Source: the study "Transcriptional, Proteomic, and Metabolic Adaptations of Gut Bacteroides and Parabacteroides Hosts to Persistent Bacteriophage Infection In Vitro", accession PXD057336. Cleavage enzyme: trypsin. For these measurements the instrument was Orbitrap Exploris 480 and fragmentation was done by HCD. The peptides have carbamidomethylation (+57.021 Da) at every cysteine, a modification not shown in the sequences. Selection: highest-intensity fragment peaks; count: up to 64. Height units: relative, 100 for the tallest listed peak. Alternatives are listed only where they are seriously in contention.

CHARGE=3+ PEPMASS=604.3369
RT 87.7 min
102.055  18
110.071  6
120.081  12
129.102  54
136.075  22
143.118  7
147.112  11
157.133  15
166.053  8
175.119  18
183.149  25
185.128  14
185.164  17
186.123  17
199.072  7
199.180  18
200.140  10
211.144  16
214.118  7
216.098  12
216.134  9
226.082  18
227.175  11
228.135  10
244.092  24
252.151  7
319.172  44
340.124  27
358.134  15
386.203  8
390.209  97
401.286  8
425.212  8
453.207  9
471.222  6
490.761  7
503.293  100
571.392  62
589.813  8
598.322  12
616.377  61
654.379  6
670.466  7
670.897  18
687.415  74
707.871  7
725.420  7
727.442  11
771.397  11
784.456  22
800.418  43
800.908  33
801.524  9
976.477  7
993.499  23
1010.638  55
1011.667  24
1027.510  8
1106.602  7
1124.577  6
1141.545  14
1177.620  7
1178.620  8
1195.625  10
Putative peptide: ENNLDSKPIIALLAGSR
Assignment confidence: 99%
Mods: none
Elemental formula: C78H135N23O26
Mass error: -3.3 ppm
Matched intensity: 66%
Cleavages seen: 10 of 16
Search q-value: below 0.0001
Species: Bacteroides intestinalis
Observed mass: 1809.989 Da
Fragment ions: 503.293: y5 | 390.209: y4 | 687.415: y7 | 616.377: y6 | 1010.638: y10 | 319.172: y3 | 340.124: b3-H2O | 183.149: int(PI-CO) | 244.092: b2 | 993.499: b9-H2O | 784.456: y15^2+ | 175.119: y1 | 102.055: a1 | 226.082: b2-H2O | 670.897: y13^2+ | 199.180: int(II-CO) | 211.144: int(PI) | 358.134: b3 | 157.133: int(IA-CO) | 185.128: int(IA) | 216.098: a2 | 598.322: b11^2+ | 227.175: int(II) | 727.442: y14^2+ | 1195.625: b11 | 200.140: int(NL-CO) | 228.135: int(NL) | 216.134: int(SK) | 453.207: b4-H2O | 1178.620: b11-NH3 | 589.813: b11-NH3^2+ | 1106.602: b10-H2O | 252.151: y5^2+ | 1177.620: b11-H2O | 471.222: b4 | 1124.577: b10